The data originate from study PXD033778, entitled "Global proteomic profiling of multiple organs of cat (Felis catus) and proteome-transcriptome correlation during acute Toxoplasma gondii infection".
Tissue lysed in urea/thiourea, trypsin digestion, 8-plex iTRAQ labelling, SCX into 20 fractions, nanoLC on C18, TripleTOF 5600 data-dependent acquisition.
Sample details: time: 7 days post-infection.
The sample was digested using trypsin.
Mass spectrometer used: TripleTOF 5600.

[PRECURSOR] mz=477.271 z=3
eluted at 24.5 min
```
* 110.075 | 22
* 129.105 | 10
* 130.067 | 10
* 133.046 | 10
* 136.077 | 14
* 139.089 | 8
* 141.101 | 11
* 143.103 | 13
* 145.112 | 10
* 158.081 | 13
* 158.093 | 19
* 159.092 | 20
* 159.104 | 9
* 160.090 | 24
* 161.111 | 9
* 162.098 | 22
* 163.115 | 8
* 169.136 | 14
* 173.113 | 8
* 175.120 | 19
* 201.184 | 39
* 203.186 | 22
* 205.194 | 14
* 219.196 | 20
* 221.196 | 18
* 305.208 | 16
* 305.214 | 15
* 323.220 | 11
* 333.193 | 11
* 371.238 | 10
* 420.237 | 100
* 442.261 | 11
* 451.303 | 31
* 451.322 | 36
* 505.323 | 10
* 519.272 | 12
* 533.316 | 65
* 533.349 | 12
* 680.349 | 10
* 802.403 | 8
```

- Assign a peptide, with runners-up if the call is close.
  {"(+304.21)-DLM(+15.99)ADLK(+304.21)": "strong"}

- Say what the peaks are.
    305.214 intact tag
  420.237 b1
  451.322 y1
  505.323 a2
  533.316 b2
  680.349 b3

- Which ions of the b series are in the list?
  b1, b2 and b3.